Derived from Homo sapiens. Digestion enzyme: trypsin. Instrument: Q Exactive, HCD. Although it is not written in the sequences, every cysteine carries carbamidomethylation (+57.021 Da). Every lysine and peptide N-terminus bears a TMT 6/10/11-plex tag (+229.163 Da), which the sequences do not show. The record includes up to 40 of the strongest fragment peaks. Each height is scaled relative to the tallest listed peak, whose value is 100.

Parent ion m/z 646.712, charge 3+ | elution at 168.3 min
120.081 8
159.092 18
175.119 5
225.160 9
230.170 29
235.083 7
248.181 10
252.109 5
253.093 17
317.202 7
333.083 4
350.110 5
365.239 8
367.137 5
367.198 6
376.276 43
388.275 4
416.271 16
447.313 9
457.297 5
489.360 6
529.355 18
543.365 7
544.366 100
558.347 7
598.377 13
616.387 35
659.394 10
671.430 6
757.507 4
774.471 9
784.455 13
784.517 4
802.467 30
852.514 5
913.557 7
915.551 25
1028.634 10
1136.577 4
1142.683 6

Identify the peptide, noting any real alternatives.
{"SVISWLLNHDPAK": 0.99}

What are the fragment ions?
159.092 → imm(W)
230.170 → whole tag
252.109 → internal NH
253.093 → internal HD
317.202 → b1
367.137 → internal NHD
376.276 → y1
388.275 → a2
416.271 → b2
447.313 → y2
529.355 → b3
544.366 → y3
598.377 → b4-H2O
616.387 → b4
659.394 → y4
774.471 → a5
784.455 → b5-H2O
802.467 → b5
915.551 → b6
1028.634 → b7
1142.683 → b8

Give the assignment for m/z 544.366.
The peak at m/z 544.366 belongs to y3, i.e. the last 3 residues (PAK), charge 1+.

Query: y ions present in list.
y1, y2, y3 and y4.

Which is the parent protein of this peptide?
eIF-2-alpha kinase GCN2 (EIF2AK4, Q9P2K8), residues 976 to 988.

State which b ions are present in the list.
b1, b2, b3, b4, b5, b6, b7 and b8.